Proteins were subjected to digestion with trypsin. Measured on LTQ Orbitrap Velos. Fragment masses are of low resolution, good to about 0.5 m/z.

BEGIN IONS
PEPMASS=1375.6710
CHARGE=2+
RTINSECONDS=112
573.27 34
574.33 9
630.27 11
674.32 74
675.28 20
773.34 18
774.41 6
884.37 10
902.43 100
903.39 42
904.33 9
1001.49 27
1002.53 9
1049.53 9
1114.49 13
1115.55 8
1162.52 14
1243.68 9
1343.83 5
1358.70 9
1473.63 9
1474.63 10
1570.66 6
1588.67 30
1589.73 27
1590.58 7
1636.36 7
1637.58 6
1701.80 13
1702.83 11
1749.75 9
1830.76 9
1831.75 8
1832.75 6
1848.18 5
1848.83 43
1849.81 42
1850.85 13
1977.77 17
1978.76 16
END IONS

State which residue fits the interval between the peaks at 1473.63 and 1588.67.
A difference of 115.04 is observed; it matches aspartate (D), residue mass 115.03.

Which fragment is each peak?
573.27 [y5]; 674.32 [y6 +T]; 902.43 [y8 +EV]; 1001.49 [y9 +V]; 1114.49 [y10 +L]; 1243.68 [y11 +E]; 1358.70 [y12 +D]; 1473.63 [y13 +D]; 1588.67 [y14 +D]; 1701.80 [y15 +I]; 1848.83 [y16 +F]; 1049.53 [b9]; 1162.52 [b10 +I]; 1749.75 [b15]; 1570.66 [y14-H2O]; 884.37 [b8-H2O]; 1830.76 [b16-H2O]; 773.34 [b7 or y7]; 1977.77 [b17 or y17]; 574.33 [y5 13C]; 675.28 [y6 13C]; 903.39 [y8 13C]; 1002.53 [y9 13C]; 1115.55 [y10 13C]; 1474.63 [y13 13C]; 1589.73 [y14 13C]; 1702.83 [y15 13C]; 1849.81 [y16 13C]

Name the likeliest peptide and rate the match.
MSLEQALEFIDDDELVEVTPTSIR
ID confidence: 0.99
Alternatives: n/a

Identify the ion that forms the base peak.
What appears at m/z 902.43 is y8, namely the last 8 residues (EVTPTSIR), charge 1+.

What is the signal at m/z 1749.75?
Peak at m/z 1749.75, assigned b15: the first 15 residues (MSLEQALEFIDDDEL), charge 1+.

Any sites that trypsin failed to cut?
Zero.